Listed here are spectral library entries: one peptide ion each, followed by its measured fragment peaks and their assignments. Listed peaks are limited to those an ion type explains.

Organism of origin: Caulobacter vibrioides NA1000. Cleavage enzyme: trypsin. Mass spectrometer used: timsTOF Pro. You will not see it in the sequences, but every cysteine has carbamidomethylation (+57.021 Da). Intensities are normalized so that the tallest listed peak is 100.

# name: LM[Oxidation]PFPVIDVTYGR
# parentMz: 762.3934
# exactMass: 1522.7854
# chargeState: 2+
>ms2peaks
261.128 (20) <b2>
395.210 (5) <y3>
477.251 (8) <a4>
496.255 (5) <y4>
505.246 (22) <b4>
510.281 (26) <y9²⁺>
524.311 (6) <int PVIDV>
595.315 (12) <y5>
632.338 (71) <y11²⁺>
701.357 (2) <b6>
705.851 (21) <y12²⁺>
710.344 (21) <y6>
823.432 (24) <y7>
1019.552 (100) <y9>
1166.626 (23) <y10>
1246.641 (5) <y11-NH3>
1263.673 (28) <y11>
1264.669 (79) <a11>
1292.664 (4) <b11>
Certainty: 99%

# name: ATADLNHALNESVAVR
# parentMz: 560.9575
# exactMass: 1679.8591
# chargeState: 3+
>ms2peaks
274.186 (3) <y2>
345.220 (5) <y3>
353.172 (5) <b7-H2O²⁺>
359.157 (2) <b4>
401.204 (2) <int TADL>
444.290 (7) <y4>
511.253 (3) <b10²⁺>
511.754 (3) <b10²⁺ 13C>
531.322 (27) <y5>
539.786 (5) <y10-NH3²⁺>
566.774 (3) <b11-H2O²⁺>
567.269 (6) <b11-NH3²⁺>
596.313 (3) <y11-H2O²⁺>
596.812 (5) <y11-NH3²⁺>
653.349 (4) <y12-NH3²⁺>
660.372 (12) <y6>
661.860 (11) <y12²⁺>
695.341 (3) <b14-H2O²⁺>
756.395 (10) <y7-H2O>
757.373 (3) <y7-NH3>
774.404 (31) <y7>
887.491 (13) <y8>
907.463 (4) <b9>
958.523 (15) <y9>
1095.596 (28) <y10>
1209.633 (21) <y11>
1322.719 (24) <y12>
1419.724 (15) <y13-H2O>
1437.741 (65) <y13>
1490.753 (27) <y14-H2O>
1508.777 (100) <y14>
1609.828 (23) <y15>
Certainty: 99%